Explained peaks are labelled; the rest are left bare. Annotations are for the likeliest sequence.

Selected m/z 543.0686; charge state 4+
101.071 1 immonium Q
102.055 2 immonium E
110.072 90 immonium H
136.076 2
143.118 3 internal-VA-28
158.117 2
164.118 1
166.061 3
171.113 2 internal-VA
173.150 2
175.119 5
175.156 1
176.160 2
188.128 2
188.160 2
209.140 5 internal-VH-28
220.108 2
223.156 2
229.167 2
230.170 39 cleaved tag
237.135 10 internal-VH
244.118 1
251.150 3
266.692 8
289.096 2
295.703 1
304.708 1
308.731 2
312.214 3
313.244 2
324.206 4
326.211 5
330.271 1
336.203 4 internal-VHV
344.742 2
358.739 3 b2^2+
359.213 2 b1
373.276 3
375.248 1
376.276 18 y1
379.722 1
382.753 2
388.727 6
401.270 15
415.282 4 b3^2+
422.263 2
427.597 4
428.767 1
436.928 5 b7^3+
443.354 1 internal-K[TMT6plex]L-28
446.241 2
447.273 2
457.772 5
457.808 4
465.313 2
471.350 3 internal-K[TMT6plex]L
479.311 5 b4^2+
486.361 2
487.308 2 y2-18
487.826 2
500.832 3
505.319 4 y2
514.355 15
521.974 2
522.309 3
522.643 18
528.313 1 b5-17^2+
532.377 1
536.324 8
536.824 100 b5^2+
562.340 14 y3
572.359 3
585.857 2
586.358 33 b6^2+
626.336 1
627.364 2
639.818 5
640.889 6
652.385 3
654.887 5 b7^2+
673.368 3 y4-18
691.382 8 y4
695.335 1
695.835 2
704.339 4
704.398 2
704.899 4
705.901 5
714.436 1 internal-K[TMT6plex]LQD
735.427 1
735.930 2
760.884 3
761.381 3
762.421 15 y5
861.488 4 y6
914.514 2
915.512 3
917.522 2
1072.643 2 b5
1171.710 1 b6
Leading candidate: [TMT6plex]-EK[TMT6plex]LQDVHVAEGEK[TMT6plex] - near certain, 99%
PTMs: a TMT 6/10/11-plex tag on the N-terminus, a TMT 6/10/11-plex tag on K2 and a TMT 6/10/11-plex tag on K13
Calculated monoisotopic mass: 2168.2410 Da
Precursor mass error: +2.0 ppm
Bonds covered: 12 of 12
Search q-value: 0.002
Protein's organism: Mus musculus
Precursor neutral mass: 2168.245 Da
Residues the ladder does not order: none

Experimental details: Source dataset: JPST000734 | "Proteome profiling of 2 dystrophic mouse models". The sample was obtained from Mus musculus. The sample: strain: C57BL/6 background; material: tibialis anterior muscle; health: mixed: healthy and Duchenne muscular dystrophy models; multiplexed genotypes: wild type, mdx, mdx52 (3 mice each); fraction: IEF fraction 71. Proteolysis: trypsin. Acquisition details: instrument Q Exactive, fragmentation HCD.